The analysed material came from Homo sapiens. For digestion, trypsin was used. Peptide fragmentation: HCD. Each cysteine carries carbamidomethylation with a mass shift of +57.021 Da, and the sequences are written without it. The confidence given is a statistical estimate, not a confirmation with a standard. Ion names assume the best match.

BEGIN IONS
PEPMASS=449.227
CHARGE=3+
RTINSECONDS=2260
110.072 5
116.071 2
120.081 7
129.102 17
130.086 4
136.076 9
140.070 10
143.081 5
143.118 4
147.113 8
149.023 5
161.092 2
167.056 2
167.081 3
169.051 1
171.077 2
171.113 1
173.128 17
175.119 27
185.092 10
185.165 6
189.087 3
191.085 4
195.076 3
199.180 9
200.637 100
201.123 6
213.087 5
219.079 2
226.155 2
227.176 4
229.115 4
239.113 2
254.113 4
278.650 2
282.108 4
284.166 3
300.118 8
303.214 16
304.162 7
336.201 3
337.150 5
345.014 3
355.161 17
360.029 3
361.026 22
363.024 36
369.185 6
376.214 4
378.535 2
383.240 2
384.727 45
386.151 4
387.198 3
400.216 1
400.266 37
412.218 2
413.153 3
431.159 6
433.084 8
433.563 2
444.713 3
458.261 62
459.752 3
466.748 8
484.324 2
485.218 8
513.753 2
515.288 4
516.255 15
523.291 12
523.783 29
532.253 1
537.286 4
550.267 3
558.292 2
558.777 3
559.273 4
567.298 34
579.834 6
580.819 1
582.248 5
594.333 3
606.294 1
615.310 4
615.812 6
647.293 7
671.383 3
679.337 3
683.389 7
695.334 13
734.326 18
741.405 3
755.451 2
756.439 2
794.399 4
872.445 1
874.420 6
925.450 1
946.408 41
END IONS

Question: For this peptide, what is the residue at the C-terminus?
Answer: Arginine, R.

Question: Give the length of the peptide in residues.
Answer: Peptide length = 11 residues.

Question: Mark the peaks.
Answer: {"175.12": "y1", "303.21": "y2", "400.27": "y3", "200.64": "y3(2+)", "515.29": "y4", "336.20": "y5(2+)", "384.73": "y6(2+)", "458.26": "y7(2+)", "523.78": "y8(2+)", "567.30": "y9(2+)", "378.54": "y9(3+)", "412.22": "y10(3+)", "213.09": "b2", "300.12": "b3", "431.16": "b4", "946.41": "b8", "383.24": "y3-NH3", "376.21": "y6-NH3(2+)", "558.29": "y9-H2O(2+)", "195.08": "b2-H2O", "282.11": "b3-H2O", "413.15": "b4-H2O", "185.09": "a2", "161.09": "internal-TS-CO", "171.08": "internal-TS-H2O", "189.09": "internal-TS", "191.09": "internal-SM-CO", "219.08": "internal-SM", "226.16": "internal-PK", "369.19": "internal-PRD", "516.26": "internal-FPRD", "594.33": "internal-PRDPK", "120.08": "Imm-F"}

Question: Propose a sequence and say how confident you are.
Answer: (-17.03)-QTSMFPRDPKR
How sure: confident, 99%